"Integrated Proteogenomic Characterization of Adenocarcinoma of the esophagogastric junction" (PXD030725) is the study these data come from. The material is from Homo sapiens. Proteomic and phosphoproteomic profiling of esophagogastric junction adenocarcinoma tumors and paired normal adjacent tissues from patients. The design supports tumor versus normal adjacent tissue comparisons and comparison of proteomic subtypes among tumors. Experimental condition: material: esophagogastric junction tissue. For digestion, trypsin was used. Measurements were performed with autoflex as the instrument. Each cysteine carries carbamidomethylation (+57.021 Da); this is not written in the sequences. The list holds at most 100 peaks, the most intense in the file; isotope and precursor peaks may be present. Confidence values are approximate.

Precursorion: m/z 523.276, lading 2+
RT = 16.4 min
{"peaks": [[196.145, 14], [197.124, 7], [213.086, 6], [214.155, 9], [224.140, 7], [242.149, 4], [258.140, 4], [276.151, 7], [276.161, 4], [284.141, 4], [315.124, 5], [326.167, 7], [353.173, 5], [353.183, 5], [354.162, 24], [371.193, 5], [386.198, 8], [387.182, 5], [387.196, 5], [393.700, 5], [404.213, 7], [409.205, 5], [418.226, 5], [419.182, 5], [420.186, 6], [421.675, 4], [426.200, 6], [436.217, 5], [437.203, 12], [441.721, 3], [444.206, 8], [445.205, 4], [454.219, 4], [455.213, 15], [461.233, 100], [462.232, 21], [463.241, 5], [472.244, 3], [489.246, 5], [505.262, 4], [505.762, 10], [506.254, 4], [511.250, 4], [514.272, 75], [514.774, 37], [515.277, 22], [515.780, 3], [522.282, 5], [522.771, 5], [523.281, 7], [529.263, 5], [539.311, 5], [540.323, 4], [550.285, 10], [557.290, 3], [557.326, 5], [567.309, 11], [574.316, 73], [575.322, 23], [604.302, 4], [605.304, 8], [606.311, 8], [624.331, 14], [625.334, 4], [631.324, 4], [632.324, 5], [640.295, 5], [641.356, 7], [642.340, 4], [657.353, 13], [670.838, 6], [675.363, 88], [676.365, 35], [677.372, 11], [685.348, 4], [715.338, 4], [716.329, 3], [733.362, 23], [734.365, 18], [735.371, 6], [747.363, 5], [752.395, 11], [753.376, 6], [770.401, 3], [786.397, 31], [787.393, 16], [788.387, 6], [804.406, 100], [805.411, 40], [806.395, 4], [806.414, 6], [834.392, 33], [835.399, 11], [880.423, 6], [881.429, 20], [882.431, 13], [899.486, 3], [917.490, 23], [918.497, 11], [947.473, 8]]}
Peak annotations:
m/z 214.16: a2
m/z 224.14: b2-H2O
m/z 242.15: b2
m/z 276.15: y2
m/z 353.18: b3-H2O
m/z 354.16: b3-NH3
m/z 371.19: b3
m/z 386.20: y3-H2O
m/z 387.18: y3-NH3
m/z 393.70: y7-H2O++
m/z 404.21: y3
m/z 444.21: y4-NH3
m/z 445.21: y4-NH3 iso1
m/z 455.21: b4-NH3
m/z 461.23: y4
m/z 462.23: y4 iso1
m/z 514.27: p-H2O++
m/z 514.77: p-H2O++ iso1
m/z 515.28: p-H2O++ iso2
m/z 515.78: p-H2O++ iso3
m/z 557.29: y5-NH3
m/z 567.31: b5-H2O
m/z 574.32: y5
m/z 575.32: y5 iso1
m/z 624.33: b6-H2O
m/z 625.33: b6-H2O iso1
m/z 642.34: b6
m/z 657.35: y6-H2O
m/z 675.36: y6
m/z 676.37: y6 iso1
m/z 677.37: y6 iso2
m/z 752.40: b7-H2O
m/z 753.38: b7-NH3
m/z 770.40: b7
m/z 786.40: y7-H2O
m/z 787.39: y7-H2O iso1
m/z 804.41: y7
m/z 805.41: y7 iso1
m/z 806.41: y7 iso2
m/z 881.43: b8-H2O
m/z 882.43: b8-H2O iso1
m/z 899.49: y8-H2O
m/z 917.49: y8
m/z 918.50: y8 iso1
Suggested sequence: QLETLGQEK [99%]
PTMs: none; Elemental formula: C44H76N12O17; Monoisotopic mass: 1044.5451 Da; Explained intensity: 71%; Bond coverage: 7 of 8; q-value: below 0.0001; From protein: Keratin, type II cytoskeletal 8 (KRT8, P05787); Organism: Homo sapiens; Residues whose order the peaks leave open: E8-K9